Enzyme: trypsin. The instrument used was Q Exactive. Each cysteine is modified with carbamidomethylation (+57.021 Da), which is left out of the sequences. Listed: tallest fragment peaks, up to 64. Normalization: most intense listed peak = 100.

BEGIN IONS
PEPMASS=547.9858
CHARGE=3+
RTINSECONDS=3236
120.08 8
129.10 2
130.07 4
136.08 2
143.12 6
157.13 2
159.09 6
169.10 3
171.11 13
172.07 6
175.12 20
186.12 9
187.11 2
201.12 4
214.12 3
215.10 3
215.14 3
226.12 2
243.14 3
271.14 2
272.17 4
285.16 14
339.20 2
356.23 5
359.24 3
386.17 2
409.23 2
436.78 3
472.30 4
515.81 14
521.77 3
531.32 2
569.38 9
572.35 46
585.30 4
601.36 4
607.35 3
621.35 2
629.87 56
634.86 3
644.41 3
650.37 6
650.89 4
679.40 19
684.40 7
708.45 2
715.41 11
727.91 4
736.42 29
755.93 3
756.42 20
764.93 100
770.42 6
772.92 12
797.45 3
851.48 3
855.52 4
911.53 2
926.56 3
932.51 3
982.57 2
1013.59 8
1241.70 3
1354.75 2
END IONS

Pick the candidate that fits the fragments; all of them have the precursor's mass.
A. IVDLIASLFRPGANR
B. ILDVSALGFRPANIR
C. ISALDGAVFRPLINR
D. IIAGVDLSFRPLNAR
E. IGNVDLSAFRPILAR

E, sequence IGNVDLSAFRPILAR.

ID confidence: 99%
Fragment matches: y1 at 175.12; y3 at 359.24; y5 at 569.38; y7++ at 436.78; y8++ at 472.30; y9++ at 515.81; y10++ at 572.35; y11++ at 629.87; y12++ at 679.40; y13++ at 736.42; y14++ at 764.93; b2 at 171.11; b3 at 285.16; y6-NH3 at 708.45; y7-NH3 at 855.52; y8-NH3 at 926.56; y9-NH3 at 1013.59; y11-NH3 at 1241.70; y11-NH3++ at 621.35; y13-NH3++ at 727.91; y14-H2O++ at 755.93; y14-NH3++ at 756.42; a2 at 143.12; internal GN at 172.07; internal NV-CO at 186.12; internal VD-CO at 187.11; internal LS at 201.12; internal NV at 214.12; internal VD at 215.10; internal GNV at 271.14; internal GNVD at 386.17; imm F at 120.08